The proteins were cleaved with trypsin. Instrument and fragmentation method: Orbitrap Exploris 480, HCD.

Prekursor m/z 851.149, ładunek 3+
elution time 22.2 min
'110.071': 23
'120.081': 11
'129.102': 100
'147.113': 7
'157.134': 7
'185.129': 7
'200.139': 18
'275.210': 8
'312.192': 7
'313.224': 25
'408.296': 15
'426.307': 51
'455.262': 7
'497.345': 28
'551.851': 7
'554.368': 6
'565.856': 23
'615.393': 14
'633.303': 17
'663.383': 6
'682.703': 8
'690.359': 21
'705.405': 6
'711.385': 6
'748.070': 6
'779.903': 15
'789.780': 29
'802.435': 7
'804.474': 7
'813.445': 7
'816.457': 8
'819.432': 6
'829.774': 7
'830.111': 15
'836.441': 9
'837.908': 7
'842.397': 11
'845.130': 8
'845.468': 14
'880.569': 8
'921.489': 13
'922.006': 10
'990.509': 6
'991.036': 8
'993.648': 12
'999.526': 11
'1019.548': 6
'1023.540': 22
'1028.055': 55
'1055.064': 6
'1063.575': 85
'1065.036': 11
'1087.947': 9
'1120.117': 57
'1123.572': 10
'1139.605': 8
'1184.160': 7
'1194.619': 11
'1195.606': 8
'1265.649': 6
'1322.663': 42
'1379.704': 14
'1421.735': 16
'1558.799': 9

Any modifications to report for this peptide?
No modification to report.

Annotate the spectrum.
147.113 = y1+ +K | 275.210 = y2+ +K | 663.383 = y5+ +MKE | 1123.572 = y9+ | 1194.619 = y10+ +A | 1265.649 = y11+ +A | 1322.663 = y12+ +G | 1421.735 = y13+ +V | 1558.799 = y14+ +H | 779.903 = y14++ | 836.441 = y15++ +I | 921.489 = y17++ +AV | 999.526 = y19++ +GV | 1028.055 = y20++ +G | 1063.575 = y21++ +A | 1120.117 = y22++ +L | 1184.160 = y23++ +K | 789.780 = y23+++ | 185.129 = b2+ +LA | 313.224 = b3+ +K | 426.307 = b4+ +L | 497.345 = b5+ +A | 554.368 = b6+ +G | 880.569 = b10+ | 993.648 = b11+ +I | 565.856 = b12++ +H | 615.393 = b13++ +V | 129.102 = y1-H2O+ | 991.036 = y19-NH3++ | 1019.548 = y20-NH3++ | 1055.064 = y21-NH3++ | 408.296 = b4-H2O+ | 157.134 = a2+ | 845.468 = precursor-NH3+++ | 200.139 = int AK | 110.071 = H immonium

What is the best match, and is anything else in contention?
LAKLAGGVAVIHVGAATETEMKEKK (confidence 0.99)